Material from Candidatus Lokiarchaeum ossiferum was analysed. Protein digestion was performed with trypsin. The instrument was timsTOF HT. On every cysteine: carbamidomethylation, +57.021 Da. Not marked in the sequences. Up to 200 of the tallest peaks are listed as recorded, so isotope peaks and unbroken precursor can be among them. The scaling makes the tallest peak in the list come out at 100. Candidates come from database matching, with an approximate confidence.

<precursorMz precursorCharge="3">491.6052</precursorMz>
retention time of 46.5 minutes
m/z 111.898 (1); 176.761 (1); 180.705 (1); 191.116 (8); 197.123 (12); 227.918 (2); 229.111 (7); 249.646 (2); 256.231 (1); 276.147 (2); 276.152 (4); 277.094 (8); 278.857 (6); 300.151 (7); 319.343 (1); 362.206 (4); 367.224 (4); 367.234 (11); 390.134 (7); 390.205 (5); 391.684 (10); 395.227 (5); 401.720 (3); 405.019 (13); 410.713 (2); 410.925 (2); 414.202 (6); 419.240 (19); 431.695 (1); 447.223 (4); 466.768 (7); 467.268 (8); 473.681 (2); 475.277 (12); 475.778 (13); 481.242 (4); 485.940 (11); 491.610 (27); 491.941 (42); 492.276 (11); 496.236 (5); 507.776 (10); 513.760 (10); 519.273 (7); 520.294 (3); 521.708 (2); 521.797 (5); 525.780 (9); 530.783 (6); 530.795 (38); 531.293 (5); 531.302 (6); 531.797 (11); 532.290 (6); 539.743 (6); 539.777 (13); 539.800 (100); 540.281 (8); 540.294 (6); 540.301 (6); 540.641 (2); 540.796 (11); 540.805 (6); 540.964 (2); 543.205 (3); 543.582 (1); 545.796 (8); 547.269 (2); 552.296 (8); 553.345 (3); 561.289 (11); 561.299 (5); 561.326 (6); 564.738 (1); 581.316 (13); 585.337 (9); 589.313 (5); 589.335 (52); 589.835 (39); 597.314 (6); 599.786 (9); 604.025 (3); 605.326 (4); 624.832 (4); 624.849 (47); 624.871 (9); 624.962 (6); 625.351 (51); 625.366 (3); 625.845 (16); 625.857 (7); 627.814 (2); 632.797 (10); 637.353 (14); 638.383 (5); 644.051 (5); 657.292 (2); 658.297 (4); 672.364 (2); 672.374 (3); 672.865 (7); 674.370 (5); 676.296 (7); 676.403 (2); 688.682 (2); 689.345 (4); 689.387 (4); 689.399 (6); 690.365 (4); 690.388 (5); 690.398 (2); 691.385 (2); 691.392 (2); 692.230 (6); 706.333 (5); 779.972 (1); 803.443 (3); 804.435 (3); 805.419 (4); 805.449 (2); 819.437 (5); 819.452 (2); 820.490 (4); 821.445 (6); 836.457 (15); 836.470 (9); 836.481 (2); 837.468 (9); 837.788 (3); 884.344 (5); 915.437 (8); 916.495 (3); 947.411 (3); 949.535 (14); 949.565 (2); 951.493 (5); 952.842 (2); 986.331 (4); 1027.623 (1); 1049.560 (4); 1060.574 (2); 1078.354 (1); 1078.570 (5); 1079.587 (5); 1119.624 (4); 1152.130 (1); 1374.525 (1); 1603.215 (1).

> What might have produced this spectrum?
1. (pyro)-QLAVEIFKREEK, probability 0.99

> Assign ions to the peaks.
276.152 y2
367.234 a4
395.227 b4
466.768 y7-NH3 2+
475.277 y7 2+
475.778 y7 2+ M+1
485.940 prec-NH3 3+
491.610 prec 3+
491.941 prec 3+ M+1
492.276 prec 3+ M+2
530.795 y8-H2O 2+
531.293 y8-H2O 2+ M+1
539.800 y8 2+
540.301 y8 2+ M+1
540.805 y8 2+ M+2
561.299 y4
589.335 y9 2+
589.835 y9 2+ M+1
624.849 y10 2+
625.351 y10 2+ M+1
625.857 y10 2+ M+2
637.353 b6
672.374 y5-NH3
672.865 y11-NH3 2+
689.399 y5
690.398 y5 M+1
819.437 y6-NH3
836.457 y6
837.468 y6 M+1
949.535 y7
1060.574 y8-H2O
1078.570 y8

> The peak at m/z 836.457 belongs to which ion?
That peak, m/z 836.457, is y6: the last 6 residues (FKREEK), charge 1+.

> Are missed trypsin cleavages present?
2 missed: after K8 and R9.